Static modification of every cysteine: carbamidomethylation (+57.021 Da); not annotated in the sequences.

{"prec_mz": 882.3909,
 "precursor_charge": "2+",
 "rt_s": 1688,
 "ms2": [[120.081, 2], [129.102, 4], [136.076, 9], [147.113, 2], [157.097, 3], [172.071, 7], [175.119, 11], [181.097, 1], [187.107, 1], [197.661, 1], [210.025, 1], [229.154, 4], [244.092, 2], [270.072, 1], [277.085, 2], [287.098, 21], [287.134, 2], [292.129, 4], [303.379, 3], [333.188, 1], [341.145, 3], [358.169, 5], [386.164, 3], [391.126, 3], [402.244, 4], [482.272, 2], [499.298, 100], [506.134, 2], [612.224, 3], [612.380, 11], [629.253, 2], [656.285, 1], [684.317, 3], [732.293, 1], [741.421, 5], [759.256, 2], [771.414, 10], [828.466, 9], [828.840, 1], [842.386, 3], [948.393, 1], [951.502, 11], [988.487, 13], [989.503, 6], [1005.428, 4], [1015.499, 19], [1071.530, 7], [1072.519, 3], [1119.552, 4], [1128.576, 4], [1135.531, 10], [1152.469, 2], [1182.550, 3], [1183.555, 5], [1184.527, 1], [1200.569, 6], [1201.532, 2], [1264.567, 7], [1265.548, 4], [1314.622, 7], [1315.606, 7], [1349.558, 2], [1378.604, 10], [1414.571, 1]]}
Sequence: GNDVNEM(+15.99)CSEIPGGLR
ID confidence: 0.99
Calculated mass: 1762.7614 Da
Precursor mass error: +3.3 ppm
Observed mass: 1762.767 Da
Assigned peaks: [(175.119, "y1"), (402.244, "y4"), (499.298, "y5"), (612.380, "y6"), (741.421, "y7"), (828.466, "y8"), (988.487, "y9"), (1135.531, "y10"), (1264.567, "y11"), (1378.604, "y12"), (172.071, "b2"), (287.098, "b3"), (386.164, "b4"), (629.253, "b6"), (482.272, "y5-NH3"), (1071.530, "y10-CH4SO"), (1200.569, "y11-CH4SO"), (270.072, "b3-NH3"), (612.224, "b6-NH3"), (759.256, "b7-NH3"), (358.169, "a4"), (244.092, "NE internal"), (277.085, "EM(+15.99) internal"), (391.126, "NEM(+15.99) internal")]

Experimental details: The digest was prepared with trypsin. Fragment ions were generated by HCD.